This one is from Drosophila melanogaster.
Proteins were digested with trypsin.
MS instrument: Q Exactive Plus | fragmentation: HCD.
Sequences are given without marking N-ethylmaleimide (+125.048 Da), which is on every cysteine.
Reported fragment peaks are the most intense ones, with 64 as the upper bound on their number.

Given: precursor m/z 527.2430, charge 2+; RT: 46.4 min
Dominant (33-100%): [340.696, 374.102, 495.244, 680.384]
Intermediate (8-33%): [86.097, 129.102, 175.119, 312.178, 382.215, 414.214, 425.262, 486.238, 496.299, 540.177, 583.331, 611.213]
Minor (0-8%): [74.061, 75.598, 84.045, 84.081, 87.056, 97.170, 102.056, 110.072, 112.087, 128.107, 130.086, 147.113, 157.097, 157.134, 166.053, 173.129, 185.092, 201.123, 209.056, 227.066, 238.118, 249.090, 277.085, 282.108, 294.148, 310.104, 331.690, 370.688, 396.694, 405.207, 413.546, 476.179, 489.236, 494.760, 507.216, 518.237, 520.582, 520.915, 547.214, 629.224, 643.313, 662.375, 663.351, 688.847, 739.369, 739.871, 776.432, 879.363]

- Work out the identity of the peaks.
  84.045 = a1, 86.097 = immonium L/I, 110.072 = immonium H, 112.087 = immonium R-NH3, 157.097 = internal PS-CO, 175.119 = y1, 185.092 = internal PS, 209.056 = b2-H2O, 227.066 = b2, 310.104 = b3-CH4SO, 312.178 = y2, 331.690 = y6-H2O²⁺, 340.696 = y6²⁺, 374.102 = b3, 382.215 = y7-CH4SO²⁺, 405.207 = y7-H2O²⁺, 414.214 = y7²⁺, 425.262 = y3, 495.244 = prec-CH4SO²⁺, 496.299 = y4, 518.237 = prec-H2O²⁺, 540.177 = b5-H2O, 583.331 = y5, 611.213 = b6-H2O, 629.224 = b6, 662.375 = y6-H2O, 663.351 = y6-NH3, 680.384 = y6, 879.363 = b8

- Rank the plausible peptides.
  (pyro)-QDM(ox)PSALHR - near certain, 99%

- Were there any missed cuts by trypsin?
  No missed sites.

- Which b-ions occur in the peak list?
  b2, b3, b6 and b8.

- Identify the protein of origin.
  Vinculin (Vinc, O46037), residues 71 to 79.

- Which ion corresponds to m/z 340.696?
  Ion: y6²⁺. m/z: 340.696. Corresponds to the last 6 residues (PSALHR), charge 2+.